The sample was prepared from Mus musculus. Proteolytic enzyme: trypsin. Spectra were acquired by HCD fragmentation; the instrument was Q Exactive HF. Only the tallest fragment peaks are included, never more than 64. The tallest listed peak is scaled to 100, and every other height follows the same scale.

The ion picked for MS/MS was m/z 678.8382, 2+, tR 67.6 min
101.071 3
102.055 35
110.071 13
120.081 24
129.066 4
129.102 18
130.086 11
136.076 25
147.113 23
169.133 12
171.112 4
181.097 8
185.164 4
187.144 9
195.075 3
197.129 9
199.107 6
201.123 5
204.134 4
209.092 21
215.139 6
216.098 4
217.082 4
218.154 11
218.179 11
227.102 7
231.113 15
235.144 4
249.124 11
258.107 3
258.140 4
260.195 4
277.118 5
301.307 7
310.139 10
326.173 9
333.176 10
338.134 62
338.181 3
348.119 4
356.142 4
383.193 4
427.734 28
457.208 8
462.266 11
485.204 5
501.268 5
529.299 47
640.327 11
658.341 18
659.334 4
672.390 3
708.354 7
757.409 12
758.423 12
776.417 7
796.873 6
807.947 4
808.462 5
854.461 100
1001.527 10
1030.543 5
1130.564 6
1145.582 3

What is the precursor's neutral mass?
1355.662 Da; that is (m/z − 1.00728) times 2.

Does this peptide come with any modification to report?
No, there is none to report.

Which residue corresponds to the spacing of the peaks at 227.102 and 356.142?
Gap of 129.040 observed, consistent with residue mass 129.043 for glutamate (E).

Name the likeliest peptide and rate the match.
#1 EPEFPVEPVGEK	0.99

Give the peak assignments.
| m/z | ion |
|---|---|
| 102.055 | a1 |
| 120.081 | imm(F) |
| 129.102 | y1-H2O |
| 130.086 | y1-NH3 |
| 147.113 | y1 |
| 169.133 | internal-PV-CO |
| 197.129 | internal-PV |
| 199.107 | a2 |
| 209.092 | b2-H2O |
| 227.102 | b2 |
| 249.124 | internal-EF-CO |
| 277.118 | internal-EF |
| 326.173 | internal-PVE |
| 333.176 | y3 |
| 338.134 | b3-H2O |
| 356.142 | b3 |
| 383.193 | internal-EPVG |
| 427.734 | y8++ |
| 485.204 | b4-H2O |
| 501.268 | y9++ |
| 529.299 | y5 |
| 640.327 | y6-H2O |
| 658.341 | y6 |
| 757.409 | y7 |
| 854.461 | y8 |
| 1001.527 | y9 |
| 1130.564 | y10 |

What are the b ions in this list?
b2 and b3.

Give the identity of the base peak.
The ion y8 gives the peak at m/z 854.461; it corresponds to the last 8 residues (PVEPVGEK), charge 1+.

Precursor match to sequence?
Calculated m/z: 678.8377; error: +0.7 ppm.